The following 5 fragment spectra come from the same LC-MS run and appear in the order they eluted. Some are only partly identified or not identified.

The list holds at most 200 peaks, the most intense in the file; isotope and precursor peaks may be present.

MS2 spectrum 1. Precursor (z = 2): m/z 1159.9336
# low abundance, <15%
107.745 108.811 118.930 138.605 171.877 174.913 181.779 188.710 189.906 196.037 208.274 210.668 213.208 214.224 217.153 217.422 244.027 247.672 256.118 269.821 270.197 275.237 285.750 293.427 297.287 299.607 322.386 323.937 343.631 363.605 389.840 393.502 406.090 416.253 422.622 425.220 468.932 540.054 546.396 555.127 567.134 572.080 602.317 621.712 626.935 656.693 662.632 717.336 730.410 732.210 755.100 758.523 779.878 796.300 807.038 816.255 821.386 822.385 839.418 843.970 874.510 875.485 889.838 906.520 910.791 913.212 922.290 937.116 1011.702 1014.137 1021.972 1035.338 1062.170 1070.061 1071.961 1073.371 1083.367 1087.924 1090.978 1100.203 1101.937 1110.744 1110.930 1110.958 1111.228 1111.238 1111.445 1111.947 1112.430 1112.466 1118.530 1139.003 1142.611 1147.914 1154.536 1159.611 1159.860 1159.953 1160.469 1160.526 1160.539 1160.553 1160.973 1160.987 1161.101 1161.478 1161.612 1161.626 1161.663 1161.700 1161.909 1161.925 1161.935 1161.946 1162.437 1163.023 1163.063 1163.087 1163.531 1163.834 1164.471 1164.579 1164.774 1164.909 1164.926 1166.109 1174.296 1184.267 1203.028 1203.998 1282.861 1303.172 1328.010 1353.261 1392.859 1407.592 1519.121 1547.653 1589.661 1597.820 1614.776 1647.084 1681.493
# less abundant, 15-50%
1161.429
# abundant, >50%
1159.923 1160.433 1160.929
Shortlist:
#1 RLS[Phospho]GS[Phospho]S[Phospho]EDEEDSGKGEPTAK (30%)
Observed mass: 2317.853 Da
Assigned peaks:
* 1110.930 = p-H3PO4++
* 602.317 = y6+
* 270.197 = b2+
* 730.410 = y7+
* 1118.530 = y11+
* 416.253 = y4+
* 1073.371 = y19-NH3++
* 656.693 = b10-H2O++

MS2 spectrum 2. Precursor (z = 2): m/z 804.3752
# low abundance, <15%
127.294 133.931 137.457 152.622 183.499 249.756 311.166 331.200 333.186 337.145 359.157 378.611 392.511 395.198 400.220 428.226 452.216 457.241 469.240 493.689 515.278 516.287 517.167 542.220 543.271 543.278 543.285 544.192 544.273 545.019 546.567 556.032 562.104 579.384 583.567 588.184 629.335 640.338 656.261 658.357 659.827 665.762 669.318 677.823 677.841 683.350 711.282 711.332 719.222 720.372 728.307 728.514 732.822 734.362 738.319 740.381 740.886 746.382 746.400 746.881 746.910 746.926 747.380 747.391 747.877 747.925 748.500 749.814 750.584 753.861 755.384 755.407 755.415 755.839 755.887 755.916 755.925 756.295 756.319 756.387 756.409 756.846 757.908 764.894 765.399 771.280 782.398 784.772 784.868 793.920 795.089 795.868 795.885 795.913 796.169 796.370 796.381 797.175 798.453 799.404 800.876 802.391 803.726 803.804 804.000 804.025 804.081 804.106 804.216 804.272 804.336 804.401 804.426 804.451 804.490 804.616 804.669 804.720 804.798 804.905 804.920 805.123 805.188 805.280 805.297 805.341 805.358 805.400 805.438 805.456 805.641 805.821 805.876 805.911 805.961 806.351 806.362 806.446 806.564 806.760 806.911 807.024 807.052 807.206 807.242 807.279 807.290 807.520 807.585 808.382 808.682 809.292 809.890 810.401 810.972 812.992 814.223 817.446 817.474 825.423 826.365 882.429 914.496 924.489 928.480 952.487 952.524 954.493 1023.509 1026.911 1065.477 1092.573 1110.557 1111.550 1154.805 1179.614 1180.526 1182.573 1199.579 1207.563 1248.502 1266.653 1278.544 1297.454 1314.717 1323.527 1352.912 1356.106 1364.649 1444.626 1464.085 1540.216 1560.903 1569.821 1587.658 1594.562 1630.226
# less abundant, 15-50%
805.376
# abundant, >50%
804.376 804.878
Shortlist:
#1 AAERPGEAAVASS[Phospho]PSK (70%)
Observed mass: 1606.736 Da
Assigned peaks:
* 804.376 = p++
* 755.384 = p-H3PO4++
* 795.868 = p-NH3++
* 400.220 = y4-H3PO4+
* 711.332 = b7+
* 928.480 = y10-H3PO4+
* 656.261 = y6+
* 428.226 = b4+
* 1023.509 = b11+
* 738.319 = y7-NH3+
* 1110.557 = b12+
* 952.487 = b10+
* 331.200 = y3+
* 683.350 = a7+
* 924.489 = a10+
* 1065.477 = y11-H2O+
* 826.365 = y8+
* 1180.526 = y12+
* 1111.550 = b12+ M+1
* 1444.626 = b15-NH3+

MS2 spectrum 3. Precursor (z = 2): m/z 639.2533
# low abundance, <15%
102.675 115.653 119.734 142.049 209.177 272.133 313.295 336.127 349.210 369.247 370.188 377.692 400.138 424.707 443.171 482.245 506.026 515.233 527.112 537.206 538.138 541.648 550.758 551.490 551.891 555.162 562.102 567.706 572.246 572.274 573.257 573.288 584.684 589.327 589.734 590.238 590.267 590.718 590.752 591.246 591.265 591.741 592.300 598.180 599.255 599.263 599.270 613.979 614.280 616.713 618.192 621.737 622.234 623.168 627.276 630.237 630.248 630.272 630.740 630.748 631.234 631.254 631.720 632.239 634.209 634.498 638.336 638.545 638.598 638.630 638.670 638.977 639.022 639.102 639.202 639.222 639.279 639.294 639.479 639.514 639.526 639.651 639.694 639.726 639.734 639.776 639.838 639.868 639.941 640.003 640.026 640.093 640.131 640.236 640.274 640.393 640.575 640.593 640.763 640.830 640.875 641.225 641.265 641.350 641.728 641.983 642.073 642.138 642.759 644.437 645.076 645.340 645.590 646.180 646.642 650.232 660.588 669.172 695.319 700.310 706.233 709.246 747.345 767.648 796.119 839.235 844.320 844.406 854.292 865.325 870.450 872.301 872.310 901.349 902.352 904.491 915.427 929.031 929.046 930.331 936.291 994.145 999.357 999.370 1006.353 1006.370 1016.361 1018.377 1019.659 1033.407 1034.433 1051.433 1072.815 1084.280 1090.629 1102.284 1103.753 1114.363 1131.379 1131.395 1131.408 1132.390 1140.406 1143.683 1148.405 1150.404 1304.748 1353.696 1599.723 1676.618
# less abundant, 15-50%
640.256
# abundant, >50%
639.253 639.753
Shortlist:
#1 RDGWGGY[Phospho]GSDK (55%)
Observed mass: 1276.492 Da
Assigned peaks:
* 639.253 = p++
* 630.248 = p-H2O++
* 630.748 = p-H2O++ M+1
* 272.133 = b2+
* 1132.390 = b10+ M+1
* 515.233 = b4+
* 630.740 = p-NH3++
* 1131.395 = b10+
* 854.292 = b7-H2O+
* 631.254 = p-H2O++ M+2
* 590.267 = p-H3PO4++
* 1114.363 = b10-NH3+
* 572.246 = b5+
* 872.310 = b7+
* 1016.361 = b9+
* 706.233 = y6+
* 1006.370 = y9+

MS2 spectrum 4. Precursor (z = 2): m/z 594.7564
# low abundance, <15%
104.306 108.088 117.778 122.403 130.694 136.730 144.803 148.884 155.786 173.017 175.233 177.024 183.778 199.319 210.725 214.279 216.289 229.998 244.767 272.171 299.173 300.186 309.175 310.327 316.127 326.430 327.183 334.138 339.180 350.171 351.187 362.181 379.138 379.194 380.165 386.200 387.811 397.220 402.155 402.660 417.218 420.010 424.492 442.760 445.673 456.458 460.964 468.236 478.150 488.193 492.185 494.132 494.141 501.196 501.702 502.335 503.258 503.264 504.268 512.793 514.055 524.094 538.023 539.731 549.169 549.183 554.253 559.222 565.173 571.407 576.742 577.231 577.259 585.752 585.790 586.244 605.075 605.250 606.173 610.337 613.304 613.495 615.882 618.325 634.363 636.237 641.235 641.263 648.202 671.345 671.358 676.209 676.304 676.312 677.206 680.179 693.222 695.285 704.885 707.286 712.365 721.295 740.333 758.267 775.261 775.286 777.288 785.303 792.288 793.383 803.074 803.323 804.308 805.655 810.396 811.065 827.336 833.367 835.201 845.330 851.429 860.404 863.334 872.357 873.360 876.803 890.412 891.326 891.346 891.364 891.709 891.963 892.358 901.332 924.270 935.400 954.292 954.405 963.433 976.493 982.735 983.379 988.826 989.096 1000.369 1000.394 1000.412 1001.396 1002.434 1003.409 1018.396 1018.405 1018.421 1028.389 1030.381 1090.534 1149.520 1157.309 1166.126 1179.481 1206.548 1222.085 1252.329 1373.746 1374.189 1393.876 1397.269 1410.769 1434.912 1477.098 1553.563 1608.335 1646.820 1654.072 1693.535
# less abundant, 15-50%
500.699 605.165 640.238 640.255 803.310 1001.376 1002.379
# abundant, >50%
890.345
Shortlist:
#1 GLQSYY[Phospho]AVAH (98%)
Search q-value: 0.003; Source protein: SWI/SNF-related matrix-associated actin-dependent regulator of chromatin subfamily A member 4 (SMARCA4, P51532); Species: Homo sapiens; Observed mass: 1187.498 Da
Assigned peaks:
* 890.345 = y7+
* 640.255 = y5+
* 500.699 = y8-H2O++
* 803.310 = y6+
* 1002.379 = y8-NH3+ M+1
* 1001.376 = y8-NH3+
* 386.200 = b4+
* 402.155 = y6++
* 586.244 = p-NH3++
* 641.263 = y5+ M+1
* 891.346 = y7+ M+1
* 445.673 = y7++
* 494.132 = int SYY[Phospho]
* 402.660 = y6++ M+1
* 585.752 = p-H2O++
* 792.288 = b6+
* 299.173 = b3+
* 804.308 = y6+ M+1
* 565.173 = int SYY[Phospho]A
* 397.220 = y4+
* 1000.412 = y8-H2O+
* 845.330 = b7-H2O+
* 1018.405 = y8+
* 863.334 = b7+
* 775.261 = b6-NH3+

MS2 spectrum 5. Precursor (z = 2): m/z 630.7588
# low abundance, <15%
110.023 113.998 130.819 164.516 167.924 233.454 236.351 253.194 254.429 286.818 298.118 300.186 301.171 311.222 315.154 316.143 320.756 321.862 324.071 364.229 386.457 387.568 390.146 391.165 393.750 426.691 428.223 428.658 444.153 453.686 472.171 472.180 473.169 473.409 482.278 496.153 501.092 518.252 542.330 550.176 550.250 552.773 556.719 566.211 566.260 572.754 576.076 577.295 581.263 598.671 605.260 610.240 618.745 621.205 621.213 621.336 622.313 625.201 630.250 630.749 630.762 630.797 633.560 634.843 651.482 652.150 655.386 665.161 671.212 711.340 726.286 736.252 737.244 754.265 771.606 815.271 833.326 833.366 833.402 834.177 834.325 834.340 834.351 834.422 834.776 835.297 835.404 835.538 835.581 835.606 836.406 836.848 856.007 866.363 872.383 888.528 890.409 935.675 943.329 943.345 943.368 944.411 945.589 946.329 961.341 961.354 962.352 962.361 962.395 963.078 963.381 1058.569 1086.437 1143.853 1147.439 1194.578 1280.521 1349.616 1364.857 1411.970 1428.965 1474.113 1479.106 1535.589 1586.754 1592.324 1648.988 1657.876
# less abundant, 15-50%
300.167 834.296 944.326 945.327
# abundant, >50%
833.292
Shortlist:
#1 LWQPDAC[Carbamidomethyl]Y[Phospho]K (99%)
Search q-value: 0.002; Source protein: Anillin (ANLN, Q9NQW6); Species: Homo sapiens; Observed mass: 1259.503 Da
Assigned peaks:
* 833.292 = y6+
* 944.326 = y7-NH3+
* 945.327 = y7-NH3+ M+1
* 300.167 = b2+
* 630.762 = p++
* 943.345 = y7-H2O+
* 428.223 = b3+
* 961.354 = y7+
* 946.329 = y7-NH3+ M+2
* 472.171 = y7-H2O++
* 301.171 = b2+ M+1
* 711.340 = b6+
* 390.146 = y2+
* 815.271 = y6-H2O+
* 444.153 = int PDAC[Carbamidomethyl]
* 962.352 = y7+ M+1
* 1147.439 = y8+
* 550.176 = y3+
* 621.213 = y4+
* 962.361 = y7+ M+1
* 736.252 = y5+
* 622.313 = b5-H2O+

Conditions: The sample originates from Homo sapiens. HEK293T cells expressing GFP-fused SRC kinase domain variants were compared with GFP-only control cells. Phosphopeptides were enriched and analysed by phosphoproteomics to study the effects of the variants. The sample: strain: HEK293T; material: cell lysate; extract: TiO2 phosphopeptide enrichment. Proteins were proteolysed with trypsin.